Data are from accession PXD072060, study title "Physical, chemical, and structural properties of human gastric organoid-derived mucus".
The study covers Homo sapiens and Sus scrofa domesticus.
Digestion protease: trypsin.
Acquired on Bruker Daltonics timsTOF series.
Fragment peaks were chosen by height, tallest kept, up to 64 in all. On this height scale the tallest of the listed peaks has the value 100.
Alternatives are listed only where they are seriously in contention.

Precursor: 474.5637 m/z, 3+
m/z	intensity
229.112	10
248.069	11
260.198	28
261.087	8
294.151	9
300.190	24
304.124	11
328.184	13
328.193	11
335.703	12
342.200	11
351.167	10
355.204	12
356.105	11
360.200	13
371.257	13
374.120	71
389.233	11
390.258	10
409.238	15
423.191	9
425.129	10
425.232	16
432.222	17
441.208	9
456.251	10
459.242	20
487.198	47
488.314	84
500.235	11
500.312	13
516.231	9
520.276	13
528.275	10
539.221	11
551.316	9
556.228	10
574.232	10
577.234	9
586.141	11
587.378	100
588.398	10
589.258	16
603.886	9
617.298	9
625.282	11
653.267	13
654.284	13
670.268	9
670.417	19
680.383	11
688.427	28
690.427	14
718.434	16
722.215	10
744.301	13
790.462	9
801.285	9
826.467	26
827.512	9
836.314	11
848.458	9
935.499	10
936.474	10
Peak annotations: 248.069 (internal SC(cam)), 260.198 (y2+), 300.190 (internal TVV), 356.105 (b3-H2O+), 374.120 (b3+), 389.233 (y3+), 459.242 (y8-H2O++), 487.198 (b4+), 488.314 (y4+), 556.228 (b5-H2O+), 574.232 (b5+), 587.378 (y5+), 670.417 (y6-H2O+), 688.427 (y6+), 848.458 (y7+), 935.499 (y8+)
Likeliest peptide: DEELSC(cam)TVVELK 99%
Modified residues: carbamidomethylation on C6 | Calculated monoisotopic mass: 1420.6756 Da | Precursor mass error: -4.4 ppm | Backbone bonds with an ion: 8 of 11 | Protein match: Alpha-1-antichymotrypsin (SERPINA3, P01011) | Protein's organism: Homo sapiens | Precursor neutral mass: 1420.669 Da